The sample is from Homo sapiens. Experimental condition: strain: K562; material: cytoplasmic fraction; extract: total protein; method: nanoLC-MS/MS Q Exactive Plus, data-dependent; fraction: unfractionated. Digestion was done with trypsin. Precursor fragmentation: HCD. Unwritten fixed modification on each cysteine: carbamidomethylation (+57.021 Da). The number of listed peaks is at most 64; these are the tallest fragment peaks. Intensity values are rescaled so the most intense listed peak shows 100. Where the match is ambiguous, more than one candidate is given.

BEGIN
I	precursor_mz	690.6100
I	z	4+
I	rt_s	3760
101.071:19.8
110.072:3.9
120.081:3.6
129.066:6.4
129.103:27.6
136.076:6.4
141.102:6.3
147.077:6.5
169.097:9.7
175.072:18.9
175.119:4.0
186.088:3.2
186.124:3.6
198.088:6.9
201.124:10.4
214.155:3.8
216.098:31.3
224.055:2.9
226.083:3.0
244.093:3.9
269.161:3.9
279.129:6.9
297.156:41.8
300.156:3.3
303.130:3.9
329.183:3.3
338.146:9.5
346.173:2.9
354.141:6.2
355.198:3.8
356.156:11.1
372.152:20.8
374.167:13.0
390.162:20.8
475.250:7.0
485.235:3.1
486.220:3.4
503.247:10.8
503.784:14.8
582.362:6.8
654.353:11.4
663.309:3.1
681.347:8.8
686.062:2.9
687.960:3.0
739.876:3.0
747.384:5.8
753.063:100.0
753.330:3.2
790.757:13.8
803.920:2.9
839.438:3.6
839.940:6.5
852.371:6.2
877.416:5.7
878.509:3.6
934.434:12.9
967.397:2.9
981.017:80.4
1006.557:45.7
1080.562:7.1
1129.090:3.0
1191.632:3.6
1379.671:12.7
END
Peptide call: SSSQIPAQPSVAKVPYGKGPSFNQER
How sure: highly likely, 90%
Also possible: none
Molecular formula: C121H191N35O39
Theoretical neutral mass: 2758.4038 Da
Mass error: +2.6 ppm
Explained intensity: 68%
Protein match: Protein PRRC2C (PRRC2C, Q9Y520)
Position in protein: 375-400
Species: Homo sapiens
Neutral mass: 2758.411 Da
Explained peaks: 753.06 [y21^3+], 981.02 [y18^2+], 297.16 [internal PAQ], 216.10 [internal SQ], 372.15 [b4-H2O], 390.16 [b4], 101.07 [Q immonium], 175.07 [b2], 790.76 [y22^3+], 934.43 [y8], 1379.67 [y12], 503.25 [b5], 169.10 [internal PA], 1080.56 [y20^2+], 475.25 [a5], 198.09 [internal SQ-H2O], 582.36 [internal PSVAKV], 839.94 [y15^2+ iso1], 147.08 [a2], 136.08 [Y immonium], 141.10 [internal PA-CO], 877.42 [y7], 175.12 [y1], 244.09 [b3-H2O], 303.13 [internal SSQ], 355.20 [internal PSVA], 120.08 [F immonium], 186.12 [internal GK], 839.44 [y15^2+], 486.22 [b5-NH3], 329.18 [internal SQI], 485.24 [b5-H2O], 739.88 [y13^2+], 1129.09 [y21^2+], 803.92 [y14^2+]